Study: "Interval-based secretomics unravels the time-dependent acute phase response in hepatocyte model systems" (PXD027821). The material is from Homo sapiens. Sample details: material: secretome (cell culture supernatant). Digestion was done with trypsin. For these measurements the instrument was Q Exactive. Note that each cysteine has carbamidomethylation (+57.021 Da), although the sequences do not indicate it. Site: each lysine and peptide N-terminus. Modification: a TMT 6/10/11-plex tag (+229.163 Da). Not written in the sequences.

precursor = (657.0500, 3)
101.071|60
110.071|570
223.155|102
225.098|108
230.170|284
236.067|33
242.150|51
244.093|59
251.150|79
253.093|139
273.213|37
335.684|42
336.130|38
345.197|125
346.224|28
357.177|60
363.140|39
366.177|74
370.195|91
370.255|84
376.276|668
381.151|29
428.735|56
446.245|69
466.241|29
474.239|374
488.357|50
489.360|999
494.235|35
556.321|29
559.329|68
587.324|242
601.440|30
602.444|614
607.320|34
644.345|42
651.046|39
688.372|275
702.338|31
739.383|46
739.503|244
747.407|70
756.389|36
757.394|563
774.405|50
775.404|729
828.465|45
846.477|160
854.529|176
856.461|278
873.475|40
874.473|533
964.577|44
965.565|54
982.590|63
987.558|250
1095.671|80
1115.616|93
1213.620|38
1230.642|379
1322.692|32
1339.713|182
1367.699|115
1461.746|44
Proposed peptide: DEITSVLQDHLIK, very high, 99%
Molecular formula: C82[13C]8H151N19[15N]2O27
Mass error: -0.8 ppm
Intensity explained: 91%
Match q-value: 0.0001
Taxon: Homo sapiens
Order taken from the database: none
Ion assignments: Q immonium = 101.071 | H immonium = 110.071 | int HL-CO = 223.155 | int DH-CO = 225.098 | whole tag = 230.170 | int LQ = 242.150 | int QD = 244.093 | int HL = 251.150 | int DH = 253.093 | b1 = 345.197 | int LQD = 357.177 | int DHL = 366.177 | y4²⁺ = 370.255 | y1 = 376.276 | int QDH = 381.151 | a2 = 446.245 | b2 = 474.239 | y2 = 489.360 | int LQDH = 494.235 | a3 = 559.329 | b3 = 587.324 | y3 = 602.444 | prec-H2O³⁺ = 651.046 | b4 = 688.372 | y4 = 739.503 | a5 = 747.407 | b5-H2O = 757.394 | b5 = 775.404 | a6 = 846.477 | y5 = 854.529 | b6-H2O = 856.461 | b6 = 874.473 | y6-H2O = 964.577 | y6-NH3 = 965.565 | y6 = 982.590 | b7 = 987.558 | y7 = 1095.671 | b8 = 1115.616 | b9-NH3 = 1213.620 | b9 = 1230.642 | a10 = 1339.713 | b10 = 1367.699